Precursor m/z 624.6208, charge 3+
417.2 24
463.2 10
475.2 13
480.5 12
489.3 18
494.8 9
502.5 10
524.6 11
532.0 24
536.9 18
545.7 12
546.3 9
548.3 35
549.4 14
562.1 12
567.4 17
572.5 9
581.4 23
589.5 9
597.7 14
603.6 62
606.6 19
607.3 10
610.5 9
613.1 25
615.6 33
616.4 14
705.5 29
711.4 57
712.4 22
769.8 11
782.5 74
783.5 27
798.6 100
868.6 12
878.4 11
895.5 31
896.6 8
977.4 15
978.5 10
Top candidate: M[Oxidation]EGGTDDRVIAYMIER - probable
Modified residues: oxidation on M1
Elemental formula: C77H126N22O28S2
Calculated mass: 1870.8553 Da
Precursor mass error: -7.9 ppm
Cleavages seen: 7 of 15
Measured neutral mass: 1870.841 Da
Explained peaks: 417.2: y(3); 536.9: b(10)-H2O++; 545.7: b(10)++; 548.3: y(4); 549.4: y(4) 13C; 572.5: b(11)-H2O++; 581.4: b(11)++; 711.4: y(5); 712.4: y(5) 13C; 769.8: y(13)++; 782.5: y(6); 783.5: y(6) 13C; 798.6: y(14)++; 878.4: b(8) or y(7)-NH3; 895.5: y(7); 896.6: y(7) 13C; 977.4: b(9); 978.5: b(9) 13C

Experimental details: The sample: organism: groundwater microbial community; material: filtered groundwater biomass; setting: high-CO2 cold-water geyser groundwater; extract: SDS protein extract, in-gel tryptic digest. The protease here was trypsin. Which instrument and fragmentation? LTQ Orbitrap Elite and CID. Fragment masses are of low resolution, good to about 0.5 m/z.